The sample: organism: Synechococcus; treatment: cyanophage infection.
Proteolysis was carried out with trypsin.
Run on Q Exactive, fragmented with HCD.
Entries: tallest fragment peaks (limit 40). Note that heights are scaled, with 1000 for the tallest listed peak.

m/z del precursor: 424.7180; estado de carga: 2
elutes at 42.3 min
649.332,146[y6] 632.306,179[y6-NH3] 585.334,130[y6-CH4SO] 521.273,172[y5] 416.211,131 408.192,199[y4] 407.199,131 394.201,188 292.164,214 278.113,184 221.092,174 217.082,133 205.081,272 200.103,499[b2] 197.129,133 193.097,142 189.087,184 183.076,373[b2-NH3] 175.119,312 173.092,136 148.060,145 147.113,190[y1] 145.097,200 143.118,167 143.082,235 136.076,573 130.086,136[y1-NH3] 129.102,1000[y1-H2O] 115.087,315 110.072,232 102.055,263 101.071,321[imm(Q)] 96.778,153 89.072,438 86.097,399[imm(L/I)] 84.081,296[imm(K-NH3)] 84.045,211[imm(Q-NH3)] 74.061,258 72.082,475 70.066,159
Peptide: AQQLGM[Oxidation]GK
Assignment confidence: 99%
Mass error: -0.9 ppm; Bonds covered: 4 of 7; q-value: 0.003; Neutral mass: 847.421 Da; Order not shown by the fragments: A1-Q2, G5-G7